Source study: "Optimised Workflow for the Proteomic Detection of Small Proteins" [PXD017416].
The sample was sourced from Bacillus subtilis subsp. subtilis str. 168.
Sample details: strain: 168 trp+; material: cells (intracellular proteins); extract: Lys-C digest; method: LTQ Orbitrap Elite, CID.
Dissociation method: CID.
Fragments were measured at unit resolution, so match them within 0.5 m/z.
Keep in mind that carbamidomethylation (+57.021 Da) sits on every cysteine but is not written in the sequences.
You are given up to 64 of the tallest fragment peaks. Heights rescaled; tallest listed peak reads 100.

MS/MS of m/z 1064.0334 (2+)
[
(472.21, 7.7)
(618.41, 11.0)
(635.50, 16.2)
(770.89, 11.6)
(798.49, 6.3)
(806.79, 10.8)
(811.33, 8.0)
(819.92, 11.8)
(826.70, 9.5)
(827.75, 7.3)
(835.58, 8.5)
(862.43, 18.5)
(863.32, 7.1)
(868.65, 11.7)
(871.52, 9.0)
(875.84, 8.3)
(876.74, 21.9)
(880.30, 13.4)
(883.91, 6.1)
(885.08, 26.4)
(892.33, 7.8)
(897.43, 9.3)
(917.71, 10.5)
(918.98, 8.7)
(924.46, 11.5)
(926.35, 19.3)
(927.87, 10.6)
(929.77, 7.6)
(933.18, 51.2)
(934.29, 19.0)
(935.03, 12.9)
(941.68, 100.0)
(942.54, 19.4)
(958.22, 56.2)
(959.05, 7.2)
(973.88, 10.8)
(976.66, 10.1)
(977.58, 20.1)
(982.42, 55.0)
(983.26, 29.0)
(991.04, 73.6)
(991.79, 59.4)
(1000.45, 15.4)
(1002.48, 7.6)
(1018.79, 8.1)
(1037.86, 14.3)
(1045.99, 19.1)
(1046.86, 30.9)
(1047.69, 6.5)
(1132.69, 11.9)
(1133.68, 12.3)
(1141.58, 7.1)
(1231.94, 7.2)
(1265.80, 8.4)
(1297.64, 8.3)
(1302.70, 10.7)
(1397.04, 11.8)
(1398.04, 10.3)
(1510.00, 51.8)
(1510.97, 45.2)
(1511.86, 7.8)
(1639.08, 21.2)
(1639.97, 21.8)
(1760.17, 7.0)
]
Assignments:
m/z 618.41: y5
m/z 862.43: y7 +MI
m/z 1018.79: y8 +R
m/z 1132.69: y9 +N
m/z 1231.94: y10 +V
m/z 1302.70: y11 +A
m/z 880.30: y17(2+)
m/z 929.77: y18(2+) +V
m/z 958.22: y19(2+) +G
m/z 1265.80: b14
m/z 1397.04: b15 +M
m/z 1510.00: b16 +I
m/z 1639.08: b17 +E
m/z 941.68: b19(2+) +NE
m/z 991.04: b20(2+) +V
m/z 472.21: y4-NH3
m/z 977.58: b12-H2O
m/z 863.32: y7 isotope
m/z 1398.04: b15 isotope
m/z 1510.97: b16 isotope
m/z 1639.97: b17 isotope
Hits:
#1 VIGVGGGGNNAVNRMIENEVQ: 99%
Modifications: none
Error: -0.8 ppm
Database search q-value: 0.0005
Taxon: Bacillus subtilis
Precursor neutral mass: 2126.052 Da
Cleavage: one end was not made by the enzyme
Order not fixed by the main ion series: V1-I2, G5-N10, N18-E19